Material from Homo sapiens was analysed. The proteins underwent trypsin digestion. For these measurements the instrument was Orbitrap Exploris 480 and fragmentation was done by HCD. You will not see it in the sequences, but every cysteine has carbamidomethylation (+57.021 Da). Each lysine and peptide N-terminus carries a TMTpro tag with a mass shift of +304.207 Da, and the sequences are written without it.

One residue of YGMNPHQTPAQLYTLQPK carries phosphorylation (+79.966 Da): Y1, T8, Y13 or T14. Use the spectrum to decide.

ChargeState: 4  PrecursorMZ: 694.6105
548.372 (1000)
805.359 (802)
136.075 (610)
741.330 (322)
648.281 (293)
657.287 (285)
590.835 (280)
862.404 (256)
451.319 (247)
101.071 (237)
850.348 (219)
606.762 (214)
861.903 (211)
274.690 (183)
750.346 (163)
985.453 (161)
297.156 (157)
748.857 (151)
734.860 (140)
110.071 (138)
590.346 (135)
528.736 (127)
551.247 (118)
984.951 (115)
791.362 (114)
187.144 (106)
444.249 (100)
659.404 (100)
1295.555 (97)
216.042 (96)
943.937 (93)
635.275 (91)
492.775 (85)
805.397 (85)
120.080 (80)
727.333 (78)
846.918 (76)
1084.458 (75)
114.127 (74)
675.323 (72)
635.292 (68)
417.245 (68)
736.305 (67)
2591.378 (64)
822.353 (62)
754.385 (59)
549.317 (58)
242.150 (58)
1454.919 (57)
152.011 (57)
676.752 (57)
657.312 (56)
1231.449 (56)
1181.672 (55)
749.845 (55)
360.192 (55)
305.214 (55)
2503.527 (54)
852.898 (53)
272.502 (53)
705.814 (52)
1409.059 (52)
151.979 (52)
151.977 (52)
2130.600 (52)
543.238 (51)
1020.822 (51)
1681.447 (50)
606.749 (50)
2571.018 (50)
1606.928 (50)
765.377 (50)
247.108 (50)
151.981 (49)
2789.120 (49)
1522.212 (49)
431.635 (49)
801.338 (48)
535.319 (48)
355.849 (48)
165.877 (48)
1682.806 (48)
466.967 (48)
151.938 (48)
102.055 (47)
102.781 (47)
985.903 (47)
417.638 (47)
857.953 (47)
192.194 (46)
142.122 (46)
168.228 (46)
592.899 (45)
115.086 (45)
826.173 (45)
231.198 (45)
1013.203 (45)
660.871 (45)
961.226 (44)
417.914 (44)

The modification is on Y1: Y[+79.9663]GMNPHQTPAQLYTLQPK. A fit to b(7)++ at 606.762, b(4) at 850.348 and b(6) at 1084.458 is obtained with Y1 and not with T8. Supporting ion data: b(8)++ at 657.287, b(10)++ at 741.330 and b(11)++ at 805.359. Fit: Y1, not Y13. The assignment to Y1 agrees with b(8)++ at 657.287, b(10)++ at 741.330 and b(11)++ at 805.359, while the assignment to T14 does not.

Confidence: very high, 99%
What each peak is: 101.071 -> Imm-Q | 110.071 -> Imm-H | 136.075 -> Imm-Y | 216.042 -> Imm-Y(ph) | 242.150 -> QL internal | 274.690 -> y(2)++ | 297.156 -> PAQ internal | 305.214 -> cleaved tag | 451.319 -> y(1) | 548.372 -> y(2) | 606.762 -> b(7)++ | 648.281 -> b(8)-H2O++ | 657.287 -> b(8)++ | 659.404 -> y(3)-NH3 | 705.814 -> b(9)++ | 736.305 -> b(3) | 741.330 -> b(10)++ | 805.359 -> b(11)++ | 822.353 -> a(4) | 850.348 -> b(4) | 852.898 -> b(12)-H2O++ | 861.903 -> b(12)++ | 862.404 -> b(12)++ isotope | 984.951 -> b(14)-H2O++ | 985.453 -> b(14)-NH3++ | 1084.458 -> b(6) | 1295.555 -> b(8)-H2O